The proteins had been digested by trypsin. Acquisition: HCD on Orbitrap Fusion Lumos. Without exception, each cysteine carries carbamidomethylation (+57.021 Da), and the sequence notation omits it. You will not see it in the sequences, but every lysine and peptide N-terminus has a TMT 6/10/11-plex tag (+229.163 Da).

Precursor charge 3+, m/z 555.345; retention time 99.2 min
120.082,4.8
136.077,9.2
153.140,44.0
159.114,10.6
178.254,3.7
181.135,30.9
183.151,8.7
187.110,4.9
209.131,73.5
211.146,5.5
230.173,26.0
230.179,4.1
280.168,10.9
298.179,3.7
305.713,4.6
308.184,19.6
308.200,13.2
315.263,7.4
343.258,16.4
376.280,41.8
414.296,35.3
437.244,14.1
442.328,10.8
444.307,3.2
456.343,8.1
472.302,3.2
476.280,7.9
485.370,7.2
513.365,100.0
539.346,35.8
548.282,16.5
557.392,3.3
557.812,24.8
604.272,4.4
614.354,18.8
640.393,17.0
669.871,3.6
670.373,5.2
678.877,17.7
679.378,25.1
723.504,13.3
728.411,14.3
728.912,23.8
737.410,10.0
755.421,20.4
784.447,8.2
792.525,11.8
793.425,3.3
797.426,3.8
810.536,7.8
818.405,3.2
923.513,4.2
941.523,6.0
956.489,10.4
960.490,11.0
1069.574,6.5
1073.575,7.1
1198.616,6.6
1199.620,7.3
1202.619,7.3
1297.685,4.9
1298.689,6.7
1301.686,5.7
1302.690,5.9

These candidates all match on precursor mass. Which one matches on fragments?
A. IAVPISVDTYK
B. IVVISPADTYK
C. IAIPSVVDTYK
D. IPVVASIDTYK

A - IAVPISVDTYK. b and y ions matched to peaks: 10 for A, 7 for B, 7 for C and 5 for D.

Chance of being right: 0.99
Annotated peaks: 376.280 -> y1; 539.346 -> y2; 640.393 -> y3; 755.421 -> y4; 941.523 -> y6; 343.258 -> b1; 414.296 -> b2; 513.365 -> b3; 723.504 -> b5; 810.536 -> b6; 737.410 -> y4-H2O; 923.513 -> y6-H2O; 792.525 -> b6-H2O; 315.263 -> a1; 485.370 -> a3; 280.168 -> int(PIS-H2O); 298.179 -> int(PIS); 136.077 -> Imm-Y; 230.173 -> intact tag